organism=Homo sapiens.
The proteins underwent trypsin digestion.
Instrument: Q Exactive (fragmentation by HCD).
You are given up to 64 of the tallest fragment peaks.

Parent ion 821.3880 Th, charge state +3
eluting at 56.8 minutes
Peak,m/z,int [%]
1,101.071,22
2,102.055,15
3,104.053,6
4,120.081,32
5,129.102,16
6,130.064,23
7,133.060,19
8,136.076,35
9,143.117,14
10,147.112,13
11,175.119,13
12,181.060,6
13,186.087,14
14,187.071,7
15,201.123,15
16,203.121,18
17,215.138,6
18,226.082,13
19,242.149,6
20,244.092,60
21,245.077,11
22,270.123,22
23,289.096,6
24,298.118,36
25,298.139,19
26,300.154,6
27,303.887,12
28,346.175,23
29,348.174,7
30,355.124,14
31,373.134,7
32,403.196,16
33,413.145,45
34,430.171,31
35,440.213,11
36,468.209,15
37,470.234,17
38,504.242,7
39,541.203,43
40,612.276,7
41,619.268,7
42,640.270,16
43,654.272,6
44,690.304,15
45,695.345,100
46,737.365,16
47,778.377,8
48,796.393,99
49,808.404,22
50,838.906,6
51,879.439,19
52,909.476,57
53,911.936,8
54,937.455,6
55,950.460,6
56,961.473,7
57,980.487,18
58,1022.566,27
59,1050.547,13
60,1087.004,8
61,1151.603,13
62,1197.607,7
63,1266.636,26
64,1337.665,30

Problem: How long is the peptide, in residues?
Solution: The peptide has 21 residues.

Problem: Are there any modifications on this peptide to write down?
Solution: Yes (cyclisation to pyroglutamate on the N-terminus).

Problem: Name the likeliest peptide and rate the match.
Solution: (-17.03)-QWDQVEQDLADELITPQGHEK
How sure: confident, 99%
Not ruled out: -

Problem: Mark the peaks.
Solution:
| m/z | ion |
|---|---|
| 147.11 | y1 |
| 470.23 | y4 |
| 695.35 | y6 |
| 348.17 | y6^2 |
| 796.39 | y7 |
| 909.48 | y8 |
| 1022.57 | y9 |
| 1151.60 | y10 |
| 1266.64 | y11 |
| 1337.67 | y12 |
| 911.94 | y16^2 |
| 961.47 | y17^2 |
| 298.12 | b2 |
| 413.15 | b3 |
| 541.20 | b4 |
| 640.27 | b5 |
| 129.10 | y1-H2O |
| 778.38 | y7-H2O |
| 838.91 | y15-NH3^2 |
| 270.12 | a2 |
| 612.28 | a5 |
| 186.09 | internal-QG |
| 187.07 | internal-AD |
| 215.14 | internal-IT |
| 244.09 | internal-DQ |
| 245.08 | internal-DE |
| 300.15 | internal-DLA |
| 355.12 | internal-EQD-H2O |
| 373.13 | internal-EQD |
| 430.17 | internal-WDQ |
| 101.07 | imm(Q) |
| 102.06 | imm(E) |

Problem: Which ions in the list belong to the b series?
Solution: b2, b3, b4 and b5.

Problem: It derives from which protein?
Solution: N-acetylglucosamine-1-phosphotransferase subunit gamma (GNPTG, Q9UJJ9), residues 187 to 207.

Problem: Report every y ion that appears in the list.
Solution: y1, y4, y6, y7, y8, y9, y10, y11, y12, y16 and y17.